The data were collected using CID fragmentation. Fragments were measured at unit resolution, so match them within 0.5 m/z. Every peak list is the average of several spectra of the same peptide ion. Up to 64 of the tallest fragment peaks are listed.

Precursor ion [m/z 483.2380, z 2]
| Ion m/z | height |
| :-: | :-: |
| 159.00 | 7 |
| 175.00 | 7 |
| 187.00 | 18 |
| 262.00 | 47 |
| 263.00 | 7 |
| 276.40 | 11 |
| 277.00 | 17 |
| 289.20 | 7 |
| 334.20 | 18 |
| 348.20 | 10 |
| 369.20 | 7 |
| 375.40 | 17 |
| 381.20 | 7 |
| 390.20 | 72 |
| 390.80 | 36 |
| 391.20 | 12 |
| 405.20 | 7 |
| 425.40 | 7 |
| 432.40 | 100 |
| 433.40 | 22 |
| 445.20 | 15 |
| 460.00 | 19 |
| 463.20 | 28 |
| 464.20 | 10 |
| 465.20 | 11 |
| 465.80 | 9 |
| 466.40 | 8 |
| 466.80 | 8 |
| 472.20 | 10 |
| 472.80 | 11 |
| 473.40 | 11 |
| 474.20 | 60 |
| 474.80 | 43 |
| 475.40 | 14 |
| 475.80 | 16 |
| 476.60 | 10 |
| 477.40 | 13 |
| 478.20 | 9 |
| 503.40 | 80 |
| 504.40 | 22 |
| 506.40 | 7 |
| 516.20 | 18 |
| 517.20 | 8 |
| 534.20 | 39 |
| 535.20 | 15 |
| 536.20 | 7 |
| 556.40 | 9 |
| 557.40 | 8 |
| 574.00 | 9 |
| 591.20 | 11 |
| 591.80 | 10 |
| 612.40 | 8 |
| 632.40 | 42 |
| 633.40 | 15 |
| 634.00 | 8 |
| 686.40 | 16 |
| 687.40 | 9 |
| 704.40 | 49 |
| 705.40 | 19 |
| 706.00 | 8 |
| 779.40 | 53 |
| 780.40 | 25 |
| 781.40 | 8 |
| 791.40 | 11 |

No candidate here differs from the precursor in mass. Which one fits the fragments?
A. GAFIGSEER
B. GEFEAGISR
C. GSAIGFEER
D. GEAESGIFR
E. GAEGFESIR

Final answer: B, GEFEAGISR. How many b and y ions does each candidate match? 5 for A, 15 for B, 4 for C, 6 for D and 5 for E.

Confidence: 0.99
Labelled peaks: 159.00 (a2) | 175.00 (y1) | 187.00 (b2) | 262.00 (y2) | 334.20 (b3) | 375.40 (y3) | 390.20 (y7(2+)) | 432.40 (y4) | 433.40 (y4+i) | 445.20 (b4-H2O) | 463.20 (b4) | 464.20 (b4+i) | 474.20 (precursor-H2O(2+)) | 503.40 (y5) | 504.40 (y5+i) | 506.40 (a5) | 516.20 (b5-H2O) | 517.20 (b5-H2O+i) | 534.20 (b5) | 535.20 (b5+i) | 591.20 (b6) | 632.40 (y6) | 633.40 (y6+i) | 686.40 (b7-H2O) | 687.40 (b7-H2O+i) | 704.40 (b7) | 705.40 (b7+i) | 779.40 (y7) | 780.40 (y7+i) | 791.40 (b8)